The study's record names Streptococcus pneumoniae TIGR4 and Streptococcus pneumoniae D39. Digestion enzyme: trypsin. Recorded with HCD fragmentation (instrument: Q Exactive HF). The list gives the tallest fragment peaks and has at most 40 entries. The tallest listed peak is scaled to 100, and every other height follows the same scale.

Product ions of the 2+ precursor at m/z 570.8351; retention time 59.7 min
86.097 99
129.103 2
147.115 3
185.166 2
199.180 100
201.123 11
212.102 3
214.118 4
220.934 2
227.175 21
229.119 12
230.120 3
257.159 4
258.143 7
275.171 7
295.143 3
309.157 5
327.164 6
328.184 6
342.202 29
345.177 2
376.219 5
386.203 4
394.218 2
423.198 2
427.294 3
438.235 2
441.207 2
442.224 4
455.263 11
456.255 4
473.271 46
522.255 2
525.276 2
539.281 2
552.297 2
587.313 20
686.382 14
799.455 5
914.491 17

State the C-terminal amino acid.
Lysine, symbol K.

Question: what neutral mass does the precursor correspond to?
1139.656 Da, obtained as 2 × (m/z − 1.00728).

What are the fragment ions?
immonium L/I 86.097, y1-H2O 129.103, a2 199.180, ID-CO internal 201.123, NP internal 212.102, VN internal 214.118, b2 227.175, ID internal 229.119, ID internal 13C 230.120, y2-H2O 257.159, y2-NH3 258.143, y2 275.171, PTQ-H2O internal 309.157, PTQ internal 327.164, DIV internal 328.184, b3 342.202, y3 376.219, NPTQ internal 441.207, y4-H2O 455.263, y4 473.271, y5 587.313, y6 686.382, y8 914.491

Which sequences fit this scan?
LIDIVNPTQK
Probability: 99%

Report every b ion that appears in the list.
b2 and b3.

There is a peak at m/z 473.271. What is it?
What appears at m/z 473.271 is y4, namely the last 4 residues (PTQK), charge 1+.

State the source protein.
Small ribosomal subunit protein uS10 (rpsJ, Q04MN7, Streptococcus pneumoniae), residues 73 to 82.

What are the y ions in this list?
y2, y3, y4, y5, y6 and y8.